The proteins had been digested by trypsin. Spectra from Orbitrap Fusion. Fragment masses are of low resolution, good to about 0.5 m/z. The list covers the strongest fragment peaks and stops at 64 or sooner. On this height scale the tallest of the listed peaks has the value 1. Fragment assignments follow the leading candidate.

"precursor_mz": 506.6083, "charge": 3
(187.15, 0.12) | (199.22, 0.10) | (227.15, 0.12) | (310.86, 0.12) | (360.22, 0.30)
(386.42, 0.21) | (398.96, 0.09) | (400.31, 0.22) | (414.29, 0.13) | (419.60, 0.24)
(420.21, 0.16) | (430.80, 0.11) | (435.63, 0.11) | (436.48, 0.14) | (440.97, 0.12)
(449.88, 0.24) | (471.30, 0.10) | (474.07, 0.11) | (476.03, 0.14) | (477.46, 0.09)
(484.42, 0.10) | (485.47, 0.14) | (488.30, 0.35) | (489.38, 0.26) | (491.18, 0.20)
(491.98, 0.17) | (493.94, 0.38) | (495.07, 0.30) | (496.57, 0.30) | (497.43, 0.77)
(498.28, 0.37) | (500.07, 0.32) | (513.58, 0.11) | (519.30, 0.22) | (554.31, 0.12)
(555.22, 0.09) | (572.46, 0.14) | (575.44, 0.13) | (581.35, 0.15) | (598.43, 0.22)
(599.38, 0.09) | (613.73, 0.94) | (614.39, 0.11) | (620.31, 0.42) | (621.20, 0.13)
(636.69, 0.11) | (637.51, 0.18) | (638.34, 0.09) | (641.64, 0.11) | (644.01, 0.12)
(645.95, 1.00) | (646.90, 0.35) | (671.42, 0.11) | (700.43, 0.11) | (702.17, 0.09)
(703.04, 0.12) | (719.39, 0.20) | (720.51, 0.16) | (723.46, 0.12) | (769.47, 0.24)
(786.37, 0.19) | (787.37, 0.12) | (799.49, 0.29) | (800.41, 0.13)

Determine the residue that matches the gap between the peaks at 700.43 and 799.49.
The separation is 99.06, consistent with valine (V) at residue mass 99.07.

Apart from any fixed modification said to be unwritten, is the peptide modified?
Yes. Present: carbamidomethylation on C12.

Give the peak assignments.
| m/z | ion |
|---|---|
| 360.22 | y6++ |
| 400.31 | b4 or b9++ |
| 449.88 | b10++ |
| 519.30 | y4 |
| 620.31 | y5 |
| 621.20 | y5 isotope |
| 645.95 | y13++ |
| 700.43 | b8 |
| 719.39 | y6 |
| 799.49 | b9 |
| 800.41 | b9 isotope |

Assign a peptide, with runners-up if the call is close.
VKGDSVGGVVTC[+57.0215]IAR
Confidence in the match: 99%

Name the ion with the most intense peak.
m/z 645.95: y13++, the last 13 residues (GDSVGGVVTCIAR), charge 2+.

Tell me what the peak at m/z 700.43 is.
The peak at m/z 700.43 belongs to b8, i.e. the first 8 residues (VKGDSVGG), charge 1+.